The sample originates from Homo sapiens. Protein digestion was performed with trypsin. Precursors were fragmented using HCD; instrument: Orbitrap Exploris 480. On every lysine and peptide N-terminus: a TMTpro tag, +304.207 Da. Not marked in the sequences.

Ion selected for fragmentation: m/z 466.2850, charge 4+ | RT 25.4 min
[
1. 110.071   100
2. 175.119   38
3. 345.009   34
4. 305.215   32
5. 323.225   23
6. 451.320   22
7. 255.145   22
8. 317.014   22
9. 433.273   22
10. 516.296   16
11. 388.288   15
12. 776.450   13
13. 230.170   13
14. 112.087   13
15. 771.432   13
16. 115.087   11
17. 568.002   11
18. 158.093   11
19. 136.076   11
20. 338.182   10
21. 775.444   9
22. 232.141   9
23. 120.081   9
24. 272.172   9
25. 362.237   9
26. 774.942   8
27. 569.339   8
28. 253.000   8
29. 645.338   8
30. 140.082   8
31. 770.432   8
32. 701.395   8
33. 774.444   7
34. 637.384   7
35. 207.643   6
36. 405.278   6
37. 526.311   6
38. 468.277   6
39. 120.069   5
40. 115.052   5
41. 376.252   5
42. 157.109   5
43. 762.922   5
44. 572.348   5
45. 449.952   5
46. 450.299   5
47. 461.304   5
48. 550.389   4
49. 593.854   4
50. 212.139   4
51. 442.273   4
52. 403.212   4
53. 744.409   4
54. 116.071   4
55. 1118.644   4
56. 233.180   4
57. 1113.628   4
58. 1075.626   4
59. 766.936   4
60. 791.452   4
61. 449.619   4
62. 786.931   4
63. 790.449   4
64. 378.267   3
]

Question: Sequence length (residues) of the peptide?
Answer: A total of 10 residues.

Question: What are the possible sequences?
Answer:
* QRPKVELMPR (prob. 99%)

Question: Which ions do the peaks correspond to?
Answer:
175.119,y1
272.172,y2
403.212,y3
516.296,y4
645.338,y5
744.409,y6
637.384,y8^2
433.273,b1
449.619,b6^3
157.109,y1-H2O
158.093,y1-NH3
255.145,y2-NH3
572.348,b2-NH3
405.278,a1
112.087,imm R-NH3
305.215,intact tag
449.952,b6^3 iso1